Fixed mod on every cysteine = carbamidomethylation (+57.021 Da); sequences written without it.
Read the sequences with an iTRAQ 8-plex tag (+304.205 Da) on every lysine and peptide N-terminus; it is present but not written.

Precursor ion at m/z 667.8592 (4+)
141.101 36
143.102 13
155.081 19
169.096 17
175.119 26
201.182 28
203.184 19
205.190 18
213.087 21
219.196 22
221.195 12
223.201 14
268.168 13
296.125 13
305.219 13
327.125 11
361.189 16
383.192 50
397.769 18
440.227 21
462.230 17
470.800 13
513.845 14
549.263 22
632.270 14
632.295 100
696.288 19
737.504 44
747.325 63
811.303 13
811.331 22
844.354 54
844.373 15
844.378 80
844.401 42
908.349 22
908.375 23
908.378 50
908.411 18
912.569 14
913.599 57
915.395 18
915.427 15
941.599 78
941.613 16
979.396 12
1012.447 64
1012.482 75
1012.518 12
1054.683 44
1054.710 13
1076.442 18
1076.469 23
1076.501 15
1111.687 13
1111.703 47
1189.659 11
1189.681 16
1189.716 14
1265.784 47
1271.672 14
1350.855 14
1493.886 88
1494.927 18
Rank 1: KGFIGPGIDVPAPDM(+15.99)STGER [secure]
Elemental formula: C103[13C]14H190N30[15N]2O36S; Error: -2.8 ppm; Bonds covered: 16 of 19; From protein: Glutamate dehydrogenase 1, mitochondrial (GLUD1, A0ABI7WMV6); Location: 219-238; Organism: Felis catus; Observed mass: 2667.408 Da
Identified fragments: 175.119 is y1; 361.189 is y3; 383.192 is internal PGID; 397.769 is b2²⁺; 462.230 is y4; 549.263 is y5; 632.295 is y6-CH4SO; 696.288 is y6; 737.504 is b1; 747.325 is y7-CH4SO; 811.331 is y7; 844.378 is y8-CH4SO; 908.378 is y8; 913.599 is a3; 941.599 is b3; 979.396 is y9; 1054.683 is b4; 1076.469 is y10; 1111.703 is b5; 1265.784 is b7; 1493.886 is b9

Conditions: Source organism: Felis catus. Protein cleavage by trypsin. Acquired on TripleTOF 5600.